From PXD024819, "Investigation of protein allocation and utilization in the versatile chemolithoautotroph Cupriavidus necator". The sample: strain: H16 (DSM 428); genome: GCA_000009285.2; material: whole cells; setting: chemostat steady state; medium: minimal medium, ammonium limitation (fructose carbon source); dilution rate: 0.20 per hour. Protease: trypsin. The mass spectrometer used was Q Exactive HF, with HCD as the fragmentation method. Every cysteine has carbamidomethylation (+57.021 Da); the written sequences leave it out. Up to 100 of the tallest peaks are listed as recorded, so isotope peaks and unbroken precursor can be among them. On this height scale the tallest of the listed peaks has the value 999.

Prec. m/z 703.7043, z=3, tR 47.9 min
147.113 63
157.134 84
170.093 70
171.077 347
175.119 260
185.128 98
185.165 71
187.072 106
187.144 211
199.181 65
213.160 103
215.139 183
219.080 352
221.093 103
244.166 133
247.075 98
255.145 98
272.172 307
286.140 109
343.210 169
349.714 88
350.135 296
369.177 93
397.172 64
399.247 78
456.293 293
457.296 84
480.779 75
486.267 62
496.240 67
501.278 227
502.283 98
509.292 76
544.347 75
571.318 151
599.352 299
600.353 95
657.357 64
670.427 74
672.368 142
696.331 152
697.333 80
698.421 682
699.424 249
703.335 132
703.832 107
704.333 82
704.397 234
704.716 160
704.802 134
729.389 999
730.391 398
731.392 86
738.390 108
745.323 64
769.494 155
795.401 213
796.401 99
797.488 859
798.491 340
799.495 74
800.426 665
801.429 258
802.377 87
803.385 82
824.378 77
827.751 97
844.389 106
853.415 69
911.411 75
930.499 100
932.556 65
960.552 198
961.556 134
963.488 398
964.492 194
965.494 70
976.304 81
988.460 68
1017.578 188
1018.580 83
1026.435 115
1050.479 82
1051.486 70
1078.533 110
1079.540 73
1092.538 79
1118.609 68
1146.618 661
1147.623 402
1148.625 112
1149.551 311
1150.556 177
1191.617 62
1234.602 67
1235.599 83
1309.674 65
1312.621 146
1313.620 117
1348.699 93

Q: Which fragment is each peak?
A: 175.119 = y1 +R | 272.172 = y2 +P | 343.210 = y3 +A | 456.293 = y4 +L | 571.318 = y5 +D | 672.368 = y6 +T | 729.389 = y7 +G | 800.426 = y8 +A | 963.488 = y9 +Y | 1092.538 = y10 +E | 1149.551 = y11 +G | 1312.621 = y12 +Y | 486.267 = b4 | 599.352 = b5 +I | 698.421 = b6 +V | 349.714 = b6^2+ | 797.488 = b7 +V | 399.247 = b7^2+ | 960.552 = b8 +Y | 480.779 = b8^2+ | 1017.578 = b9 +G | 509.292 = b9^2+ | 1146.618 = b10 +E | 1309.674 = b11 +Y | 255.145 = y2-17 | 670.427 = a6 | 769.494 = a7 | 932.556 = a8 | 157.134 = internal LA-28 | 185.128 = internal LA | 185.165 = internal IV-28 | 187.072 = internal GE | 187.144 = internal TL-28 | 213.160 = internal IV | 215.139 = internal TL | 221.093 = internal YG | 350.135 = internal YGE | 457.296 = y4 isotope | 600.353 = b5 isotope | 699.424 = b6 isotope | 730.391 = y7 isotope | 731.392 = y7 2nd isotope | 798.491 = b7 isotope | 799.495 = b7 2nd isotope | 801.429 = y8 isotope | 961.556 = b8 isotope | 964.492 = y9 isotope | 965.494 = y9 2nd isotope | 1018.580 = b9 isotope | 1147.623 = b10 isotope | 1148.625 = b10 2nd isotope | 1150.556 = y11 isotope | 1313.620 = y12 isotope

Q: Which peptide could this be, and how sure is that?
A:
  RDTLIVVYGEYAGTDLAPR (99%)

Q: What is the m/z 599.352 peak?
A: At m/z 599.352: b5, corresponding to the first 5 residues (RDTLI), charge 1+.